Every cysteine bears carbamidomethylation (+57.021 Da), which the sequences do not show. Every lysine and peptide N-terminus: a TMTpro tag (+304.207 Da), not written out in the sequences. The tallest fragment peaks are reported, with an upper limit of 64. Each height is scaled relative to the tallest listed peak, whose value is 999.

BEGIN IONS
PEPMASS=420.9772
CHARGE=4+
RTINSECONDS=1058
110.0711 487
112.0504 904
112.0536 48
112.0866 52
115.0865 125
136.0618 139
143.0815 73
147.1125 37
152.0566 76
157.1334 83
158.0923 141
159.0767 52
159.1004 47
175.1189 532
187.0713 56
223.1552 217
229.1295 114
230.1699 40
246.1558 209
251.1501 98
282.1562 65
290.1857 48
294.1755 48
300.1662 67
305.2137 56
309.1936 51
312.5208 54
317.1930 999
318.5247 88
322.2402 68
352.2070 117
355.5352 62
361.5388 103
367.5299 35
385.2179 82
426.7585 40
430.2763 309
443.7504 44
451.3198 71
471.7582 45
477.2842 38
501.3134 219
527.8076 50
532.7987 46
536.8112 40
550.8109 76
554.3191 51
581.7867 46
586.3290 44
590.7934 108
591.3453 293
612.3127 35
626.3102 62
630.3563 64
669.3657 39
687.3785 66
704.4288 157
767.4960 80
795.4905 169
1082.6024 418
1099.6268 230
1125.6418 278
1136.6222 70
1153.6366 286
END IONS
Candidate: AQQPAS[Phospho]RGALAAR (prob. 0.90)
Elemental formula: C61[13C]7H119N22[15N]2O23P
Theoretical neutral mass: 1679.8793 Da
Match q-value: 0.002
Taxon: Rattus norvegicus
Observed mass: 1679.880 Da
Matched peaks:
| m/z | ion |
|---|---|
| 175.1189 | y1 +R |
| 246.1558 | y2 +A |
| 317.1930 | y3 +A |
| 159.1004 | y3^2+ |
| 430.2763 | y4 +L |
| 501.3134 | y5 +A |
| 590.7934 | b8^2+ |
| 626.3102 | b9^2+ +A |
| 158.0923 | y1-17 |
| 229.1295 | y2-17 |
| 300.1662 | y3-17 |
| 1082.6024 | b8-98 |
| 581.7867 | b8-18^2+ |
| 1153.6366 | b9-98 |
| 112.0866 | imm(R-17) |
| 305.2137 | tag ion |

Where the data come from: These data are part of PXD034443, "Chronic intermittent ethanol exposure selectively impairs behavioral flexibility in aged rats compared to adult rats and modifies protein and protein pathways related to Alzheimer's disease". This sample is of Rattus norvegicus origin. The protease used was trypsin. The instrument in this experiment was Q Exactive HF.